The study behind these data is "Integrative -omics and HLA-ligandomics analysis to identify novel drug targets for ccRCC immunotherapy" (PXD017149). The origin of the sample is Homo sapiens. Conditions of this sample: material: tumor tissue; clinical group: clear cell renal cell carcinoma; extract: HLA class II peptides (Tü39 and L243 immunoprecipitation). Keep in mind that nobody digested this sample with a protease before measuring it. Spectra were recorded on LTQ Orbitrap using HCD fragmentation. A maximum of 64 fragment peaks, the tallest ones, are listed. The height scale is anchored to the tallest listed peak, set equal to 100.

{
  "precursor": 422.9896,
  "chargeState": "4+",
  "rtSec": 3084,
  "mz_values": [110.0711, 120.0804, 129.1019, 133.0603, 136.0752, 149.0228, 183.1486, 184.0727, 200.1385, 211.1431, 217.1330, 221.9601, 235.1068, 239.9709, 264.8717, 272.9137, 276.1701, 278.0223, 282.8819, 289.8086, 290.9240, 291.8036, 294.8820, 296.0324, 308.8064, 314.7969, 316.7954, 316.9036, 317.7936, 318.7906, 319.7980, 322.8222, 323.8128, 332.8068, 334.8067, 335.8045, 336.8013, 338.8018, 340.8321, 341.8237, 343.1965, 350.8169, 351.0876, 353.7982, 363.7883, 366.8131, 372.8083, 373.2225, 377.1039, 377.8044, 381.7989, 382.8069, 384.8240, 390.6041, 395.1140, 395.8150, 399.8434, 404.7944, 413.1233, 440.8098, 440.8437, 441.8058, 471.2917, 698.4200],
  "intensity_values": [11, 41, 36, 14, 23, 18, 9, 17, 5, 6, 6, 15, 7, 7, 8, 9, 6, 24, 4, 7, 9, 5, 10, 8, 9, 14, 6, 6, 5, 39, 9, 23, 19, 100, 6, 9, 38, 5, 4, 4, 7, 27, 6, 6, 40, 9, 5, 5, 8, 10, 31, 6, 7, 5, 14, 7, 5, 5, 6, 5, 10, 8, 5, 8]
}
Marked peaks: 120.08 (F immonium) | 129.10 (b2(2+)) | 133.06 (y1) | 343.20 (y3) | 471.29 (y4) | 698.42 (b6)
ID: KKVNIDFEPFKPIN [fairly confident]
Calculated mass: 1687.9297 Da
Mass error: -0.3 ppm
Bond coverage: 5 of 13
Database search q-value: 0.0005
Precursor neutral mass: 1687.929 Da
Residues the ladder does not order: V3-D6, F7-F10, P12-I13